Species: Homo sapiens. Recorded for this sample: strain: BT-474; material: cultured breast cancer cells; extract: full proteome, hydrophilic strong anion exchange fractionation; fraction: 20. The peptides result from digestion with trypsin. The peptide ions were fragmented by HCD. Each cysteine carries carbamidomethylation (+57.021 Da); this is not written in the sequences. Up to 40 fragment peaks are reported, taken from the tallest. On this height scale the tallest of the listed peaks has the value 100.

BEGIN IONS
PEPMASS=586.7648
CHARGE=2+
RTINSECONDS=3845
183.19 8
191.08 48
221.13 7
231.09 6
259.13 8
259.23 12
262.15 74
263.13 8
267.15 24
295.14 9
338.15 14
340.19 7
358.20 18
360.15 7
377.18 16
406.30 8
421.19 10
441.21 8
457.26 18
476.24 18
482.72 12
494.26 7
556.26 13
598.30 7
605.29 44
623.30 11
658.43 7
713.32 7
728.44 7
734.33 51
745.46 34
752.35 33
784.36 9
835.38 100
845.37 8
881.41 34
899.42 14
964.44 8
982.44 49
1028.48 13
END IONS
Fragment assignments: 262.15 [y(2) +SR], 377.18 [y(3) +D], 476.24 [y(4) +V], 605.29 [y(5) +E], 734.33 [y(6) +E], 835.38 [y(7) +T], 982.44 [y(8) +F], 191.08 [b(1) +[Carbamyl]-F], 338.15 [b(2) +F], 360.15 [y(3)-NH3], 964.44 [y(8)-H2O], 482.72 [y(8)-H2O^2+], 421.19 [b(3)-H2O]
Rank 1: [Carbamyl]-FFTEEVDSR (firm)
Modified residues: carbamylation on the N-terminus | Share of listed intensity explained: 57% | Backbone bonds with an ion: 7 of 8 | From protein: Complex I assembly factor ACAD9, mitochondrial (ACAD9, Q9H845) | Taxon: Homo sapiens | Neutral mass: 1171.515 Da